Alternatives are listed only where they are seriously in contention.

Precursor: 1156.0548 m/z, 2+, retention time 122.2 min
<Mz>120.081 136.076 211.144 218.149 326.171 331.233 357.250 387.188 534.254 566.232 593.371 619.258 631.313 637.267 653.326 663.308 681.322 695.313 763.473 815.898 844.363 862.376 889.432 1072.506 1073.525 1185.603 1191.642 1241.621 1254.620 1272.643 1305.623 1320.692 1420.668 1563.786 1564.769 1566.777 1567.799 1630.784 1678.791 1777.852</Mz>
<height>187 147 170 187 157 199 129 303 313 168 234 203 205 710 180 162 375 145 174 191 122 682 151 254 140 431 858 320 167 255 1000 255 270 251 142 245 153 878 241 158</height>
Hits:
1) DTGLFFPIDPGANASIGGM[+15.9949]ASTR | high
Intensity explained: 43%; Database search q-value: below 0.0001; Observed mass: 2310.095 Da; Order not shown by the fragments: D1-L4, P7-I8, P10-I16, G17-R23
Peak identities: 120.081 = imm F; 326.171 = internal PID; 387.188 = b(4); 534.254 = b(5); 631.313 = y(7)-CH4SO; 653.326 = a(6); 663.308 = b(6)-H2O; 681.322 = b(6); 695.313 = y(7); 815.898 = y(17)(2+); 889.432 = y(18)(2+); 1241.621 = y(14)-CH4SO; 1305.623 = y(14); 1420.668 = y(15); 1630.784 = y(17); 1777.852 = y(18)

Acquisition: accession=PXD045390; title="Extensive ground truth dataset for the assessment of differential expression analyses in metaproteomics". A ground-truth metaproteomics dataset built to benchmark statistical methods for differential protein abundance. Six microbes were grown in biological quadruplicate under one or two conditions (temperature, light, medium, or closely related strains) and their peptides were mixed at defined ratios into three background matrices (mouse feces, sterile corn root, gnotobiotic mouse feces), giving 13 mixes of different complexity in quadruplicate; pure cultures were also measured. Proteins were proteolysed with trypsin. Peptides were fragmented with HCD and the spectra were recorded on Orbitrap Exploris 480.